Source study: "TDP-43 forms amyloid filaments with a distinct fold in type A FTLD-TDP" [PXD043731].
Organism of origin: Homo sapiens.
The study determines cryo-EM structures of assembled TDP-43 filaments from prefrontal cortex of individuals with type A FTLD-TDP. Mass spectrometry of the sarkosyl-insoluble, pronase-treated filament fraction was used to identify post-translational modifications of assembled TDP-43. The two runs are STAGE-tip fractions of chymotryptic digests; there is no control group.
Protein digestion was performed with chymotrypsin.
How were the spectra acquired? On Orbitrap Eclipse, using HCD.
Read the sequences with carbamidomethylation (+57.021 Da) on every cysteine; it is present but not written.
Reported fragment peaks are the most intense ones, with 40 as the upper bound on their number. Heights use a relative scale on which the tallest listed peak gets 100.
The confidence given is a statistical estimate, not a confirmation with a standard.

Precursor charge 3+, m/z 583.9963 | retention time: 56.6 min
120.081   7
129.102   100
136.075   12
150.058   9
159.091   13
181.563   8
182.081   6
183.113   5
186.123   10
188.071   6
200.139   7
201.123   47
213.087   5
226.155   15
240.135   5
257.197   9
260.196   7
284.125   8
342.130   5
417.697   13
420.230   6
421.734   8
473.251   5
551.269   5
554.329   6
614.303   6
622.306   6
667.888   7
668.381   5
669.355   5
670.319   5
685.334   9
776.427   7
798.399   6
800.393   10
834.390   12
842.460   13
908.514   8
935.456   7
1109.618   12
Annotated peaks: 260.20 y2 +KL | 842.46 y7 | 421.73 y7²⁺ | 1109.62 y10 +PGL | 667.89 y12²⁺ +PK | 200.14 b2 +AK | 908.51 b9 | 183.11 b2-NH3
Proposed peptide: AKSEPKPGLPEDLQKL (confidence 90%)
Modified residues: none; Calculated monoisotopic mass: 1748.9672 Da; Error: -0.1 ppm; Intensity explained: 15%; Taxon: Homo sapiens; Observed mass: 1748.967 Da; Stretches of unproven order: A1-K2, S3-E4, P5-K6, P7-L9, P10-Q14, K15-L16